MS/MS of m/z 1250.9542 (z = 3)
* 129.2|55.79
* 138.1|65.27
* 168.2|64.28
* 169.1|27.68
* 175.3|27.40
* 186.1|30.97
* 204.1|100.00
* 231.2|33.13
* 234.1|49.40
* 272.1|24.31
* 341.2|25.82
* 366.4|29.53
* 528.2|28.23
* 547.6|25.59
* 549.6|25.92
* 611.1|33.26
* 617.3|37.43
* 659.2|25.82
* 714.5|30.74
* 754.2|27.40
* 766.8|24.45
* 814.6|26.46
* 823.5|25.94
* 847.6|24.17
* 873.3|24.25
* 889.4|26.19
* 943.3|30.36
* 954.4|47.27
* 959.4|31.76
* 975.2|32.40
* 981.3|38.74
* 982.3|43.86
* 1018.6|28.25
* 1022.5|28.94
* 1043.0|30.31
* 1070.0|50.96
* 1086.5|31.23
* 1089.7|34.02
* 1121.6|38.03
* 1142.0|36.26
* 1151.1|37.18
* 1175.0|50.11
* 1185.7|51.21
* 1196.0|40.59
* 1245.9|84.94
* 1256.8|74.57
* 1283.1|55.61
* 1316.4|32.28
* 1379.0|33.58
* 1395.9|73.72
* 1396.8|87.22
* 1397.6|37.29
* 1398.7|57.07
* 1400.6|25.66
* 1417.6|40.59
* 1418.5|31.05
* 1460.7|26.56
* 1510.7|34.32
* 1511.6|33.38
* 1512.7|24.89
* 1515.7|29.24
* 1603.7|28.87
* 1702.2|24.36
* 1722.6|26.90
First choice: TEVSEANTEPEPVKPEGLVVNGKEEEPSVEEALSK - 0.90
Modifications: none | Molecular formula: C160H260N40O63 | Mass error: +1.0 ppm | Matched intensity: 27% | Cleavages seen: 13 of 34 | Organism: Mus musculus | Measured neutral mass: 3749.841 Da | Order taken from the database: T1-E2, V3-E5, P10-E11, P12-L18, V20-N21, G22-E26, P27-E30, E31-L33, S34-K35
Ions assigned: 1396.8 -> b26(2+); 1395.9 -> y26(2+); 1283.1 -> y24(2+); 234.1 -> y2; 954.4 -> b18(2+); 617.3 -> b6; 1510.7 -> y28(2+); 231.2 -> b2; 959.4 -> y9; 366.4 -> b7(2+); 1603.7 -> y30(2+); 528.2 -> b5-H2O; 1460.7 -> y27(2+); 823.5 -> y15(2+) or y23(3+); 547.6 -> y5; 766.8 -> y14(2+); 873.3 -> y16(2+)

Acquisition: Species of origin: Mus musculus. The study maps proteins that bind the glutamate receptor delta-1 (GluD1) at developing synapses, to explain how it organises inhibitory synapses. GluD1 was immunoprecipitated from synaptic membrane fractions of postnatal day 15 mouse brains in three independent replicates, each compared with a control pull-down using total rabbit IgG. The sample: strain: Swiss; material: brain synaptic membrane fraction; time: postnatal day 15; extract: immunoprecipitation, on-bead tryptic digest. For digestion, trypsin was used. Setup: Orbitrap Fusion Lumos, HCD. Fragments were measured at unit resolution, so match them within 0.5 m/z.